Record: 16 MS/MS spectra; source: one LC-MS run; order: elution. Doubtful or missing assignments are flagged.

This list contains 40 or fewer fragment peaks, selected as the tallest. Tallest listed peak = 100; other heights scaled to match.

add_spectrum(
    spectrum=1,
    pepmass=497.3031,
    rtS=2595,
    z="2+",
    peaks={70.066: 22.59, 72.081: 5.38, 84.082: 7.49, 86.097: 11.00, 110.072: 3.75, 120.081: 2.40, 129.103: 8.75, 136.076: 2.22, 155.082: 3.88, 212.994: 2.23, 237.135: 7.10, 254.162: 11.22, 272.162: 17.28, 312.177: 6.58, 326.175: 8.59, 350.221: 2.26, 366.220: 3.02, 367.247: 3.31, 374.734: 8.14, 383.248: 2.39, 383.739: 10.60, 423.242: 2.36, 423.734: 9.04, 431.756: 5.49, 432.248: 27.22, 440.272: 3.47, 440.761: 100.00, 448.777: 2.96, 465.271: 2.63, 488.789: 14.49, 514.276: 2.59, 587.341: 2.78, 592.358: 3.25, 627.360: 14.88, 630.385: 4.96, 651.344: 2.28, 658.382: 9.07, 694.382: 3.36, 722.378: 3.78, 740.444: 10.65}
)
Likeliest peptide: PRLPQRNL 0.95
What each peak is:
mz,ion
627.360,y5
740.444,y6
448.777,y7^2
254.162,b2
367.247,b3
592.358,b5
374.734,b6^2
431.756,b7^2
237.135,b2-NH3
350.221,b3-NH3
366.220,b6-NH3^2
423.242,b7-NH3^2
488.789,prec-NH3^2
70.066,imm. P
86.097,imm. L/I

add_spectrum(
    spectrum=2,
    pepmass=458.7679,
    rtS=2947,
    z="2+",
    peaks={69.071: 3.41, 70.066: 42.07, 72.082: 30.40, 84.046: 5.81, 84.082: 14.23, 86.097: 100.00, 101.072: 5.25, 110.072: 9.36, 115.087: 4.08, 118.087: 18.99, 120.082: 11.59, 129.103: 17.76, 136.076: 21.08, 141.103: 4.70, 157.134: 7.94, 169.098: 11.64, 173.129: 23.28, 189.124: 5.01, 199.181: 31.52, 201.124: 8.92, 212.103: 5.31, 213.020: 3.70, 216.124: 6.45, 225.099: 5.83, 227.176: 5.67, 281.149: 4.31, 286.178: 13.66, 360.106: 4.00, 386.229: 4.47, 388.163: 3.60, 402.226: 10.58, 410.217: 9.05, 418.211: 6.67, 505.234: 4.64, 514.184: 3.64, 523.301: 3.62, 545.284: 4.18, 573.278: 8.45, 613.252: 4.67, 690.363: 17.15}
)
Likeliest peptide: ILGKSHYV 0.90
What each peak is:
mz,ion
118.087,y1
281.149,y2
418.211,y3
505.234,y4
690.363,y6
402.226,y7^2
227.176,b2
199.181,a2
225.099,int. SH
388.163,int. SHY
410.217,int. GKSH
72.082,imm. V
84.082,imm. K-NH3
86.097,imm. L/I
110.072,imm. H
136.076,imm. Y

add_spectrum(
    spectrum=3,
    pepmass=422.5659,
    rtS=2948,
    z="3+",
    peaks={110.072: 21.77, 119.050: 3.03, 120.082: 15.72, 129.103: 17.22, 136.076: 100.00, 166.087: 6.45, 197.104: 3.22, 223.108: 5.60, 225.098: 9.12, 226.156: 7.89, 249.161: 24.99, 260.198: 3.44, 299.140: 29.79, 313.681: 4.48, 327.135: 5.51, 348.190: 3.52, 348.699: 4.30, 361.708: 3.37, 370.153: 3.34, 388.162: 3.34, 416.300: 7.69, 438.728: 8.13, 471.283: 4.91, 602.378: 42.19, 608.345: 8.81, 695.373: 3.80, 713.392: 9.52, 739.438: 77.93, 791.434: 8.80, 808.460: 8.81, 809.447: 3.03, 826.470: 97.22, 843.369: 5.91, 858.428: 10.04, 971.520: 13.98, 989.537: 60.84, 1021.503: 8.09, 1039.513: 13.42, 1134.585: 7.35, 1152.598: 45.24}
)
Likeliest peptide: LYYSHWRKL 0.99
What each peak is:
mz,ion
260.198,y2
416.300,y3
602.378,y4
739.438,y5
826.470,y6
989.537,y7
1152.598,y8
1134.585,b8
361.708,y5-NH3^2
808.460,y6-H2O
809.447,y6-NH3
971.520,y7-H2O
249.161,a2
197.104,int. SH-CO
225.098,int. SH
299.140,int. YY-CO
327.135,int. YY
370.153,int. YSH-H2O
388.162,int. YSH
471.283,int. WRK
608.345,int. HWRK
110.072,imm. H
136.076,imm. Y

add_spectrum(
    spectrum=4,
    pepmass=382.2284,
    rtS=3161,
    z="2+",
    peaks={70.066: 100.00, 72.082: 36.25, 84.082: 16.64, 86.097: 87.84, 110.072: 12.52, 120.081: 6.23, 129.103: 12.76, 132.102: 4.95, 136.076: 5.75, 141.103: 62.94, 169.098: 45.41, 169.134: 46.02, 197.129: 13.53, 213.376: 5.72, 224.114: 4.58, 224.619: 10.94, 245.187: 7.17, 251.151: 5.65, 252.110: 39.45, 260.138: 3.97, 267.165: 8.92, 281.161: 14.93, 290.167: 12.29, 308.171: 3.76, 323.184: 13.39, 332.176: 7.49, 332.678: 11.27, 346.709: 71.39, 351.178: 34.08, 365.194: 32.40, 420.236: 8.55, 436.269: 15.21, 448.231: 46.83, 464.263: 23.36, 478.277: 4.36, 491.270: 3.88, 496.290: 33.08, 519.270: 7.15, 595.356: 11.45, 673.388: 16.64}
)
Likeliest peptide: APVGGHIL 0.85
What each peak is:
mz,ion
132.102,y1
245.187,y2
496.290,y5
595.356,y6
346.709,y7^2
169.098,b2
519.270,b6
260.138,b6^2
141.103,a2
491.270,a6
169.134,int. PV-CO
197.129,int. PV
251.151,int. HI
252.110,int. GGH
308.171,int. GHI
351.178,int. VGGH
365.194,int. GGHI
448.231,int. PVGGH
70.066,imm. P
72.082,imm. V
86.097,imm. L/I
110.072,imm. H

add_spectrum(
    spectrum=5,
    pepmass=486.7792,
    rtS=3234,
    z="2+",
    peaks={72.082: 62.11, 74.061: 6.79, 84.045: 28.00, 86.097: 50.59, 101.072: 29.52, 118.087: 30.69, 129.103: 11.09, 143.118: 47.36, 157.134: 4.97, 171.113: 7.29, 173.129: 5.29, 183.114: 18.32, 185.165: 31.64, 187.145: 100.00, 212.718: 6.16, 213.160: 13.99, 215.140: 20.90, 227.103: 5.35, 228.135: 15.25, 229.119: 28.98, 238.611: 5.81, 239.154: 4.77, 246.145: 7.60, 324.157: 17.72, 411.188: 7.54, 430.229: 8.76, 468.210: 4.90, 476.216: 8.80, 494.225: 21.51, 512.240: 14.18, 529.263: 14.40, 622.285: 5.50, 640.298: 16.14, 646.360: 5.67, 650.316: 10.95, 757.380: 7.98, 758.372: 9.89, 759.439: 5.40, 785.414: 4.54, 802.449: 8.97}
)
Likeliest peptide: GLGERITQV 0.45
What each peak is:
mz,ion
118.087,y1
246.145,y2
802.449,y7
171.113,b2
228.135,b3
229.119,y2-NH3
785.414,y7-NH3
143.118,a2
72.082,imm. V
74.061,imm. T
84.045,imm. E-H2O
86.097,imm. L/I
101.072,imm. Q

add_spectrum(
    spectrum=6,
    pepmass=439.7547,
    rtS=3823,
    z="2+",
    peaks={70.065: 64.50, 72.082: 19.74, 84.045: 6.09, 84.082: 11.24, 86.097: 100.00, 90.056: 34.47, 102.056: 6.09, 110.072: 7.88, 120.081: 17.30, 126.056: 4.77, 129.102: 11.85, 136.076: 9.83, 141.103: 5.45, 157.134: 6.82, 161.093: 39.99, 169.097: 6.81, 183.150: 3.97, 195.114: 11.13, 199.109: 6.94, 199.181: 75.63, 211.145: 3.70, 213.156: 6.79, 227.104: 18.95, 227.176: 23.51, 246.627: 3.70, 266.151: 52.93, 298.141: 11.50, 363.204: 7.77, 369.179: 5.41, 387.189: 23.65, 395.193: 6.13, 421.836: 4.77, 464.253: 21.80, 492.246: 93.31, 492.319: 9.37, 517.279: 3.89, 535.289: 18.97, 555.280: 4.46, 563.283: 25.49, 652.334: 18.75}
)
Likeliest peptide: LLPPAPEAA 0.90
What each peak is:
mz,ion
90.056,y1
161.093,y2
387.189,y4
555.280,y6
652.334,y7
227.176,b2
492.319,b5
369.179,y4-H2O
199.181,a2
141.103,int. PA-CO
169.097,int. PA
183.150,int. LP-CO
195.114,int. PP
199.109,int. PE-CO
211.145,int. LP
227.104,int. PE
266.151,int. PPA
298.141,int. APE
363.204,int. PPAP
395.193,int. PAPE
492.246,int. PPAPE
563.283,int. PPAPEA
70.065,imm. P
84.045,imm. E-H2O
86.097,imm. L/I
102.056,imm. E

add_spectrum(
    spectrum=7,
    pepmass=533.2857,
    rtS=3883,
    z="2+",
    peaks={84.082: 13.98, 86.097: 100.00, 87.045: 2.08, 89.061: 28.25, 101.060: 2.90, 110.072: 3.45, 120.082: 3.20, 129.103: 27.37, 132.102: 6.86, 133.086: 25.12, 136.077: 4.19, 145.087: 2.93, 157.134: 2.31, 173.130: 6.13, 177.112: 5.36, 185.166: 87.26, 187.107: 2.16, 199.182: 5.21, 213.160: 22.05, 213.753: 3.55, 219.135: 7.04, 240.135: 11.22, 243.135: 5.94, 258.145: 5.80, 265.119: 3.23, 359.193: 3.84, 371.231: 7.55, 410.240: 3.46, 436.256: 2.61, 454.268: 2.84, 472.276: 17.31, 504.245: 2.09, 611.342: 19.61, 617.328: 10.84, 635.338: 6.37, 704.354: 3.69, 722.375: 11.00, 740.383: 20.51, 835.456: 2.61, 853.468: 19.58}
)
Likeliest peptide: no peptide assigned

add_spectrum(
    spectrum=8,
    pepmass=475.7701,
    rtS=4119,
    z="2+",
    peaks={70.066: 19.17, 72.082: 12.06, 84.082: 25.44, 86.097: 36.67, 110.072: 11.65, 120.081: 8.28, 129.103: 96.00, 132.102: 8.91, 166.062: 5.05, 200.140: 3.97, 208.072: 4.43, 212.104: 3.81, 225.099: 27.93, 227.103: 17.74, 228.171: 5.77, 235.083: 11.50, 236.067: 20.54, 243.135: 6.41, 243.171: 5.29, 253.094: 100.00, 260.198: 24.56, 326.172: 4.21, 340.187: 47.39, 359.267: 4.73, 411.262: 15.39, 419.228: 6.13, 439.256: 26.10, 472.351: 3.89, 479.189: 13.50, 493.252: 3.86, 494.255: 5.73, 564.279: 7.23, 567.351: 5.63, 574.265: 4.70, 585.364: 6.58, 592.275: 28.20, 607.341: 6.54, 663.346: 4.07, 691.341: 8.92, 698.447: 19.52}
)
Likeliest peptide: DHPELVKL 0.95
What each peak is:
mz,ion
132.102,y1
260.198,y2
359.267,y3
472.351,y4
698.447,y6
253.094,b2
479.189,b4
592.275,b5
691.341,b6
243.171,y2-NH3
235.083,b2-H2O
574.265,b5-H2O
225.099,a2
564.279,a5
663.346,a6
227.103,int. PE
228.171,int. VK
243.135,int. EL
340.187,int. PEL
439.256,int. PELV
567.351,int. PELVK
70.066,imm. P
72.082,imm. V
84.082,imm. K-NH3
86.097,imm. L/I
110.072,imm. H

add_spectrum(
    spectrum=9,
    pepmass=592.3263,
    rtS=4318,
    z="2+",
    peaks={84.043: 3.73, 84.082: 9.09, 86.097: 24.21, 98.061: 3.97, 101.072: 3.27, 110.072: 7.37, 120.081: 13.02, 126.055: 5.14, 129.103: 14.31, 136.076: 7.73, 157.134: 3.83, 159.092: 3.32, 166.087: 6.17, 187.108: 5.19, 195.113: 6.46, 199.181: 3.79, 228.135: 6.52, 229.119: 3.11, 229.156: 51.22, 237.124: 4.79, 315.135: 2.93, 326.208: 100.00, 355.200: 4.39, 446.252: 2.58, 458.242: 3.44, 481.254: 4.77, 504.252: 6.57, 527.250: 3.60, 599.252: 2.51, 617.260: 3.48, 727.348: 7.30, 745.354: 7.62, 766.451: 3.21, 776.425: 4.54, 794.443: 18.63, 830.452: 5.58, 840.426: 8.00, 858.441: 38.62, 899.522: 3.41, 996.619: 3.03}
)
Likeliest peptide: KLM[+15.9949]DPGSLPPL 0.90
What each peak is:
mz,ion
229.156,y2
326.208,y3
504.252,b4
745.354,b7
858.441,b8
727.348,b7-H2O
794.443,b8-CH4SO
840.426,b8-H2O
830.452,a8
195.113,int. PP
355.200,int. PGSL
84.082,imm. K-NH3
86.097,imm. L/I

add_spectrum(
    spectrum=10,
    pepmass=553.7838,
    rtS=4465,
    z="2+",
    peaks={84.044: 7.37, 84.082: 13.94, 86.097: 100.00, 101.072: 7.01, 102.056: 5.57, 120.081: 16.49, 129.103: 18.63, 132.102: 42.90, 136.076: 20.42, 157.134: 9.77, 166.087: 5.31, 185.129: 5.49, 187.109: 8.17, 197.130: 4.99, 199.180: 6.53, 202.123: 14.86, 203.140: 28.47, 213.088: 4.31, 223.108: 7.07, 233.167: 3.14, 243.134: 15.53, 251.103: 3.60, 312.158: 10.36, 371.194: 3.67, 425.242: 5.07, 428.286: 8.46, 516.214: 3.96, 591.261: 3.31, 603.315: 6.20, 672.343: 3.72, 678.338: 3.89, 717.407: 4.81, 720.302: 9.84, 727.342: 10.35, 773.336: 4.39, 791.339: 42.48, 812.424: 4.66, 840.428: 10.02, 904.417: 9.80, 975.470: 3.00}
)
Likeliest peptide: KM[+15.9949]WEEAIAL 0.90
What each peak is:
mz,ion
132.102,y1
203.140,y2
591.261,b4
720.302,b5
791.339,b6
904.417,b7
975.470,b8
185.129,y2-H2O
727.342,b6-CH4SO
773.336,b6-H2O
840.428,b7-CH4SO
84.044,imm. E-H2O
84.082,imm. K-NH3
86.097,imm. L/I
102.056,imm. E

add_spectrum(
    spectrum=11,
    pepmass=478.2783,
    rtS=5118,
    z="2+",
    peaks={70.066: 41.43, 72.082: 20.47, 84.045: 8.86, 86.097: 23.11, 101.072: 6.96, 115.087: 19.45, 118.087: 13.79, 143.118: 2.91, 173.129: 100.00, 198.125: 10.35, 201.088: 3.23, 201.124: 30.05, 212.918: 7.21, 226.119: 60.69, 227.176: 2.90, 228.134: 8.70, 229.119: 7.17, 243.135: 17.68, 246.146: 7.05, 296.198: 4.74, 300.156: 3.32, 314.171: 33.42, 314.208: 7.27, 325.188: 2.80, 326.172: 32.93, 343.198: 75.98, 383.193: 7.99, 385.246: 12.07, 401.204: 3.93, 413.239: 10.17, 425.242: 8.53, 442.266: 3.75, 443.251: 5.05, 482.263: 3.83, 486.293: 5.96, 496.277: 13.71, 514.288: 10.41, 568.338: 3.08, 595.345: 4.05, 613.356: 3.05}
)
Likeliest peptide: SILEAVPQV 0.99
What each peak is:
mz,ion
118.087,y1
246.146,y2
343.198,y3
442.266,y4
201.124,b2
314.208,b3
443.251,b4
514.288,b5
613.356,b6
228.134,y2-H2O
229.119,y2-NH3
325.188,y3-H2O
326.172,y3-NH3
296.198,b3-H2O
425.242,b4-H2O
496.277,b5-H2O
595.345,b6-H2O
173.129,a2
486.293,a5
198.125,int. PQ-CO
201.088,int. EA
226.119,int. PQ
227.176,int. IL
243.135,int. LE
300.156,int. EAV
314.171,int. LEA
413.239,int. LEAV
70.066,imm. P
72.082,imm. V
84.045,imm. E-H2O
86.097,imm. L/I
101.072,imm. Q

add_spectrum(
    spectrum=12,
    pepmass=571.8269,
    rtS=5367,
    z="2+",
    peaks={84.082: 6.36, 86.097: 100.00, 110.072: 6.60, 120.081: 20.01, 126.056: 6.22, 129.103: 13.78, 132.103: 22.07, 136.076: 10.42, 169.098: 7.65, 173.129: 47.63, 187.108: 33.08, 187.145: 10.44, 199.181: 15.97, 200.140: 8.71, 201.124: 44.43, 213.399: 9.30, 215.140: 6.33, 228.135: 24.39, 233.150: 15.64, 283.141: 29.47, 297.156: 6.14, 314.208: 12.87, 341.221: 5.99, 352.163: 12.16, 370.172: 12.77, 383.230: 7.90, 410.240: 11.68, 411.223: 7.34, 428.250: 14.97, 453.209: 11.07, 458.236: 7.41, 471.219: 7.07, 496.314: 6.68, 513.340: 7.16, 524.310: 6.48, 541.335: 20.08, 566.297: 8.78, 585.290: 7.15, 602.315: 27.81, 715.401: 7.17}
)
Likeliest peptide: no confident match

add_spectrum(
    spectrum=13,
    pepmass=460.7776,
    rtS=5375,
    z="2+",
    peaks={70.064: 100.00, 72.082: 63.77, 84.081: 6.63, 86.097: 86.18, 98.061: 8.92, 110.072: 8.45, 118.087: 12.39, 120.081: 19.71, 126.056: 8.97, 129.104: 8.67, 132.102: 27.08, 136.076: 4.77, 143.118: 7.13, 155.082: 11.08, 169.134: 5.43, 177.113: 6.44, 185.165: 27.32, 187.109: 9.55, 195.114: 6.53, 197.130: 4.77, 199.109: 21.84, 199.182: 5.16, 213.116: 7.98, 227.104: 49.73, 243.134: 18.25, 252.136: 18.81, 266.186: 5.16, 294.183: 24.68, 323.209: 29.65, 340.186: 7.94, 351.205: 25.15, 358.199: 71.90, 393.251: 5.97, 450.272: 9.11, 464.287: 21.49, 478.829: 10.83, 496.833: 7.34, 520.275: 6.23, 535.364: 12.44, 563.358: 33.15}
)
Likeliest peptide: VLGPPVPEI 0.60
What each peak is:
mz,ion
132.102,y1
358.199,y3
464.287,b5
563.358,b6
243.134,y2-H2O
340.186,y3-H2O
185.165,a2
535.364,a6
155.082,int. GP
169.134,int. PV-CO
195.114,int. PP
197.130,int. PV
199.109,int. PE-CO
227.104,int. PE
252.136,int. GPP
294.183,int. PPV
351.205,int. GPPV
520.275,int. PPVPE
70.064,imm. P
72.082,imm. V
86.097,imm. L/I

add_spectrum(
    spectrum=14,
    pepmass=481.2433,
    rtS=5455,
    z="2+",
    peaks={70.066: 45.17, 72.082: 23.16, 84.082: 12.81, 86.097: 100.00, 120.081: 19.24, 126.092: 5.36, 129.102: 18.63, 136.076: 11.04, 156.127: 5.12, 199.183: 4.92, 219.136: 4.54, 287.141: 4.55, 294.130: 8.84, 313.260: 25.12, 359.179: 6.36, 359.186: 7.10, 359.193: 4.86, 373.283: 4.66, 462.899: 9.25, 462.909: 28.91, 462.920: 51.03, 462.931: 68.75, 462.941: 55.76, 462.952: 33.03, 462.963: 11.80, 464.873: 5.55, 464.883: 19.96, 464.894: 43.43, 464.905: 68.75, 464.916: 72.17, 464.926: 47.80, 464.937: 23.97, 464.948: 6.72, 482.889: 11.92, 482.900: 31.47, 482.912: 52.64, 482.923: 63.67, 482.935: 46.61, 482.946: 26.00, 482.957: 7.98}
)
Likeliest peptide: no reliable match

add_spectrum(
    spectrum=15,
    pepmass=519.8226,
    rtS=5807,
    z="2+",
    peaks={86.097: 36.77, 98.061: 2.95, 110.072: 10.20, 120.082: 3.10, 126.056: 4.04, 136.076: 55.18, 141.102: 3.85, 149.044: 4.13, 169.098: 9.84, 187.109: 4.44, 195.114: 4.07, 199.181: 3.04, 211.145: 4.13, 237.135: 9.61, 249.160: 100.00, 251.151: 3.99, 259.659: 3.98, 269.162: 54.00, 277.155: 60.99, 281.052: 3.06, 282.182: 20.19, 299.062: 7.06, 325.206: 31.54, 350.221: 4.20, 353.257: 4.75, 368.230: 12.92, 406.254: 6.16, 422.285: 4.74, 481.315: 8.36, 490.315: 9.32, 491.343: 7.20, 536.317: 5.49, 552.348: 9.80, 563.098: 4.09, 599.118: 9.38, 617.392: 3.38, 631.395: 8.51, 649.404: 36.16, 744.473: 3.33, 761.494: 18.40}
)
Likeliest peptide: YLLPAIVHI 0.99
What each peak is:
mz,ion
269.162,y2
368.230,y3
481.315,y4
552.348,y5
649.404,y6
325.206,y6^2
277.155,b2
251.151,y2-H2O
350.221,y3-H2O
249.160,a2
141.102,int. PA-CO
169.098,int. PA
211.145,int. LP
237.135,int. VH
282.182,int. LPA
86.097,imm. L/I
110.072,imm. H
136.076,imm. Y

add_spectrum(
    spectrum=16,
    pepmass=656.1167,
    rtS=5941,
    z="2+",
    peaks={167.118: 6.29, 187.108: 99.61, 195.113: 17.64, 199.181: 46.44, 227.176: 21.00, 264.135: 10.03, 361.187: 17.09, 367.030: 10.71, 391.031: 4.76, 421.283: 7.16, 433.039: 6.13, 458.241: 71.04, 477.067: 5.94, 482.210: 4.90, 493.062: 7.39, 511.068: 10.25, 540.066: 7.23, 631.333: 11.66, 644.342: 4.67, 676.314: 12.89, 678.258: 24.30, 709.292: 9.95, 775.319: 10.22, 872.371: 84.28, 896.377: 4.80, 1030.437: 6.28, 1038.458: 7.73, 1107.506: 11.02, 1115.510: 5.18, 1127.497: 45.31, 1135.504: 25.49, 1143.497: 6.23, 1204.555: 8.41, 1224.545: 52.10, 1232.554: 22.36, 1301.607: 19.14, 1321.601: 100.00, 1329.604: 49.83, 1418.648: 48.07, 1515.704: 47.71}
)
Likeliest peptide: none found

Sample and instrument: The sample was obtained from Homo sapiens. The sample: extract: MHC class I immunoprecipitated peptides. The peptides under study were measured in the absence of a protease digestion step. The mass spectrometer used for acquisition was orbitrap.